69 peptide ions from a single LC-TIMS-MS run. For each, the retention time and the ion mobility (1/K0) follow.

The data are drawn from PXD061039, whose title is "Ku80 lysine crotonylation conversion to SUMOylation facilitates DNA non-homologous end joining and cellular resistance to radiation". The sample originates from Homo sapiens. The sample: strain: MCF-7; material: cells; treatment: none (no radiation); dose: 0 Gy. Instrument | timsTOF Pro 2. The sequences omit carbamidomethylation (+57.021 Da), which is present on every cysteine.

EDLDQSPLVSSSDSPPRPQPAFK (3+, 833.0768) RT 59.0 min; 1/K0 = 0.904
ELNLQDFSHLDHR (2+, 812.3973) RT 36.3 min; 1/K0 = 1.106
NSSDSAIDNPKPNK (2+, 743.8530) RT 2.0 min; 1/K0 = 0.998
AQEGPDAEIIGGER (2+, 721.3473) RT 21.2 min; 1/K0 = 0.974
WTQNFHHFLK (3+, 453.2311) RT 19.3 min; 1/K0 = 0.762
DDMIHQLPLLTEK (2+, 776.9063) RT 54.5 min; 1/K0 = 1.062
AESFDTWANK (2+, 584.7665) RT 22.3 min; 1/K0 = 0.899
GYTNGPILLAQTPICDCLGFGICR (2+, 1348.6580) RT 79.4 min; 1/K0 = 1.337
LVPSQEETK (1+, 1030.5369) RT 5.9 min; 1/K0 = 1.180
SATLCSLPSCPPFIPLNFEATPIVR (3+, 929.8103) RT 83.0 min; 1/K0 = 0.995
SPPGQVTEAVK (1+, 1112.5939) RT 8.9 min; 1/K0 = 1.047
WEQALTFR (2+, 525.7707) RT 33.4 min; 1/K0 = 0.870
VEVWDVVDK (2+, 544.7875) RT 41.7 min; 1/K0 = 0.872
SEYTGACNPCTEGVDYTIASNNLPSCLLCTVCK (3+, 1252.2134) RT 73.4 min; 1/K0 = 1.113
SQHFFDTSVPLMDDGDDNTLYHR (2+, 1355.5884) RT 53.3 min; 1/K0 = 1.333
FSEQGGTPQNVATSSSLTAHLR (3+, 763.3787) RT 30.2 min; 1/K0 = 0.998
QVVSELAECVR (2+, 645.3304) RT 28.2 min; 1/K0 = 0.953
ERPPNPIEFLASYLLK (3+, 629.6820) RT 87.0 min; 1/K0 = 0.838
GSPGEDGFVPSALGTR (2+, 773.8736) RT 37.6 min; 1/K0 = 1.042
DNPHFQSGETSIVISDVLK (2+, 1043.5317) RT 56.4 min; 1/K0 = 1.210
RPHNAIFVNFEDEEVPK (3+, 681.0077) RT 34.7 min; 1/K0 = 0.899
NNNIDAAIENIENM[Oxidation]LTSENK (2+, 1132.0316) RT 76.2 min; 1/K0 = 1.227
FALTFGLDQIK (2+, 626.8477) RT 69.6 min; 1/K0 = 0.968
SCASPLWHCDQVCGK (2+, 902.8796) RT 18.6 min; 1/K0 = 1.068
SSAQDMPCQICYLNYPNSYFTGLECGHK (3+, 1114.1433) RT 64.9 min; 1/K0 = 1.059
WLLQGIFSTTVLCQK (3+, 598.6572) RT 81.8 min; 1/K0 = 0.909
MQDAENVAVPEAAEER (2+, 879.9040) RT 24.0 min; 1/K0 = 1.080
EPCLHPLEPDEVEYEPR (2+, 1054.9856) RT 37.8 min; 1/K0 = 1.201
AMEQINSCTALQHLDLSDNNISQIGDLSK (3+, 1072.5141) RT 64.3 min; 1/K0 = 1.085
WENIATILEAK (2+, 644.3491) RT 60.1 min; 1/K0 = 0.957
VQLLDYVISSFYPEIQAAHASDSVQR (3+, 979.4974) RT 84.6 min; 1/K0 = 1.071
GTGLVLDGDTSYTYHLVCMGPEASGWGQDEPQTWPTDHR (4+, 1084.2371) RT 69.5 min; 1/K0 = 0.978
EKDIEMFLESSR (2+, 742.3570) RT 37.0 min; 1/K0 = 1.009
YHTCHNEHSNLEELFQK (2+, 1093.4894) RT 17.1 min; 1/K0 = 1.201
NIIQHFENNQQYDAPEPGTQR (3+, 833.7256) RT 30.5 min; 1/K0 = 0.927
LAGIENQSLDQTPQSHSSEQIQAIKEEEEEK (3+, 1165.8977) RT 32.7 min; 1/K0 = 1.111
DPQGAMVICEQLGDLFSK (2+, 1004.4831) RT 79.4 min; 1/K0 = 1.198
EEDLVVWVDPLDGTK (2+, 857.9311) RT 75.0 min; 1/K0 = 1.087
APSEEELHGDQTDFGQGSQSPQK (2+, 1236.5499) RT 15.0 min; 1/K0 = 1.243
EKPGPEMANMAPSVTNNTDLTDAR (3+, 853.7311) RT 35.4 min; 1/K0 = 0.990
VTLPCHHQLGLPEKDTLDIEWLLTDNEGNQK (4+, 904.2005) RT 65.3 min; 1/K0 = 0.962
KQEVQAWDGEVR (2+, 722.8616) RT 12.4 min; 1/K0 = 0.978
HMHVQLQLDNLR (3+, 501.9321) RT 25.8 min; 1/K0 = 0.828
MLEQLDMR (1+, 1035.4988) RT 28.7 min; 1/K0 = 1.209
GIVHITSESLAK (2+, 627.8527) RT 18.9 min; 1/K0 = 0.970
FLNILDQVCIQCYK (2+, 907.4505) RT 71.5 min; 1/K0 = 1.123
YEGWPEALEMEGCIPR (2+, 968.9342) RT 64.4 min; 1/K0 = 1.116
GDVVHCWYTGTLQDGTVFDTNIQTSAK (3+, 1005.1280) RT 61.3 min; 1/K0 = 1.040
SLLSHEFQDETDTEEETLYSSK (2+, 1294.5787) RT 46.6 min; 1/K0 = 1.319
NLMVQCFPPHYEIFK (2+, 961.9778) RT 57.8 min; 1/K0 = 1.165
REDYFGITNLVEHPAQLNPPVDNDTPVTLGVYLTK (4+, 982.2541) RT 78.4 min; 1/K0 = 0.968
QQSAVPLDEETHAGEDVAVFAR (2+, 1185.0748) RT 43.9 min; 1/K0 = 1.268
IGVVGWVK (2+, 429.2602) RT 35.3 min; 1/K0 = 0.789
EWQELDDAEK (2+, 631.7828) RT 21.2 min; 1/K0 = 0.956
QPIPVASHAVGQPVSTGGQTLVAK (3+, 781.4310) RT 31.5 min; 1/K0 = 0.968
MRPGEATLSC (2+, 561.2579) RT 11.0 min; 1/K0 = 0.877
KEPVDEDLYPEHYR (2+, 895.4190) RT 18.2 min; 1/K0 = 1.106
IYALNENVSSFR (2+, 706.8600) RT 38.7 min; 1/K0 = 1.014
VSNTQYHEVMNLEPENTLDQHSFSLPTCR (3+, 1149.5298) RT 52.7 min; 1/K0 = 1.098
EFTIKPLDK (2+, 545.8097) RT 23.0 min; 1/K0 = 0.919
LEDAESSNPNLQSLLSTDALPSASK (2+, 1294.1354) RT 64.2 min; 1/K0 = 1.318
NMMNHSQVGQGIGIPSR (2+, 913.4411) RT 24.5 min; 1/K0 = 1.101
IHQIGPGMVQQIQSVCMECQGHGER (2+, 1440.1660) RT 37.4 min; 1/K0 = 1.349
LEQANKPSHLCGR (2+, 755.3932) RT 3.5 min; 1/K0 = 1.041
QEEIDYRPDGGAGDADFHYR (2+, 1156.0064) RT 25.7 min; 1/K0 = 1.222
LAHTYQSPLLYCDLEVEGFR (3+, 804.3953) RT 61.0 min; 1/K0 = 0.963
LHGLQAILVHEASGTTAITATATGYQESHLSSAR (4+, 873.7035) RT 51.0 min; 1/K0 = 1.152
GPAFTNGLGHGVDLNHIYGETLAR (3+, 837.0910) RT 53.5 min; 1/K0 = 1.070
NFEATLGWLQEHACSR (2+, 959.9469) RT 55.2 min; 1/K0 = 1.227